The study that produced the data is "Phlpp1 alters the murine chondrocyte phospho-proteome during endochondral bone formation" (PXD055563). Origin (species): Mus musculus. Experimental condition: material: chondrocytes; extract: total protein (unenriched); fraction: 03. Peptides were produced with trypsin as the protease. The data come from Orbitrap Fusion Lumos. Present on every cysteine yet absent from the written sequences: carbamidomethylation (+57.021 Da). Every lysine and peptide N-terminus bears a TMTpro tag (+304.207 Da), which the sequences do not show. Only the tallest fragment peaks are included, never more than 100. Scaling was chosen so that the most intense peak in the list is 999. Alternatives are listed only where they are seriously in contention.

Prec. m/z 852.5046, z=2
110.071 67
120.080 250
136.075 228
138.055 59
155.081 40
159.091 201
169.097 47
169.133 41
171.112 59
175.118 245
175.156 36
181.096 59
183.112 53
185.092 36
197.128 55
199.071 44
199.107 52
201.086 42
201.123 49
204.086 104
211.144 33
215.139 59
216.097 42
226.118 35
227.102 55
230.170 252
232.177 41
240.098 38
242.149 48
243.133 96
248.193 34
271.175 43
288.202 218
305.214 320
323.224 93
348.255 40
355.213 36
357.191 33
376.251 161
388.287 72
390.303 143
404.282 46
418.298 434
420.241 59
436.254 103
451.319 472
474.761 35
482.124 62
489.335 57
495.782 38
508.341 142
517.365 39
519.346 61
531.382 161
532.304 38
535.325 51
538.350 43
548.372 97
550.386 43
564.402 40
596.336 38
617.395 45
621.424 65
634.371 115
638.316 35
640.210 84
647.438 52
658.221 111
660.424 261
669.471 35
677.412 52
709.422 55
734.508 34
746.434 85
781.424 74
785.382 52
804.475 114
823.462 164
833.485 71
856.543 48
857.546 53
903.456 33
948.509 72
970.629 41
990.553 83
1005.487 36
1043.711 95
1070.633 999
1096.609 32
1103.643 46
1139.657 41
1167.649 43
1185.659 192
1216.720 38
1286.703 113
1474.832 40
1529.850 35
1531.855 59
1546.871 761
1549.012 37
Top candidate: LTN[Deamidated]GIWILAELR
Reliability: 0.99
Close rivals: none found
Theoretical neutral mass: 1702.9942 Da; Mass error: +0.2 ppm; Share of listed intensity explained: 34%; Cleavages seen: 9 of 11
Assignments: {"y9": 1070.633, "b1": 418.298, "tag ion": 305.214, "y1": 175.118, "y2": 288.202, "imm. W": 159.091, "y10": 1185.659, "a1": 390.303, "b3": 634.371, "b5": 804.475, "y11": 1286.703, "b6": 990.553, "b2": 519.346, "b7": 1103.643, "y2-NH3": 271.175, "y10-H2O": 1167.649, "b8": 1216.720, "internal GIW": 357.191}